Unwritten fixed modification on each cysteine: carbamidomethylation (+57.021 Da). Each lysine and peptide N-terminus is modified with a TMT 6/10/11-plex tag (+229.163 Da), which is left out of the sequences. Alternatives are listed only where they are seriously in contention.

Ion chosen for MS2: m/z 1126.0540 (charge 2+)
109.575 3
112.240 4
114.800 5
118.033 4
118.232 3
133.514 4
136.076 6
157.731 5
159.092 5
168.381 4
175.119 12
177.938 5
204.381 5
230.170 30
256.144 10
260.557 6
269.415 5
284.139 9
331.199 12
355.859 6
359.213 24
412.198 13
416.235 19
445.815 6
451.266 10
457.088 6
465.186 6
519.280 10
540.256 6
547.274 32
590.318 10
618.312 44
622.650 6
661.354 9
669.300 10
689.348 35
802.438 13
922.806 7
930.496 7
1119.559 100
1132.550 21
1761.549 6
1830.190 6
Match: EGMAALQSDPWQQELYR, confident
Molecular formula: C96[13C]4H152N25[15N]O31S
Theoretical neutral mass: 2250.0942 Da
Precursor mass error: -0.3 ppm
Matched intensity: 80%
Bonds covered: 10 of 16
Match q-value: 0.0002
Source protein: Very long-chain specific acyl-CoA dehydrogenase, mitochondrial (ACADVL, P49748)
Protein positions: 616-632
Taxon: Homo sapiens
Neutral mass: 2250.093 Da
Order not fixed by the main ion series: S8-D9, P10-E14, L15-Y16
Peak labels: 136.076: imm Y; 159.092: imm W; 175.119: y1; 230.170: whole tag; 256.144: PW-CO internal; 284.139: PW internal; 359.213: b1; 412.198: PWQ internal; 416.235: b2; 451.266: y3; 519.280: a3; 540.256: PWQQ internal; 547.274: b3; 590.318: a4; 618.312: b4; 661.354: a5; 669.300: PWQQE internal; 689.348: b5; 802.438: b6; 930.496: b7; 1119.559: y8; 1132.550: b9

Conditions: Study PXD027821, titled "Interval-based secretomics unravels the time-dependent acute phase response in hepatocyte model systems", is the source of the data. In terms of species, the sample is from Homo sapiens. Recorded for this sample: material: secretome (cell culture supernatant). Protease: trypsin. Spectra from Q Exactive.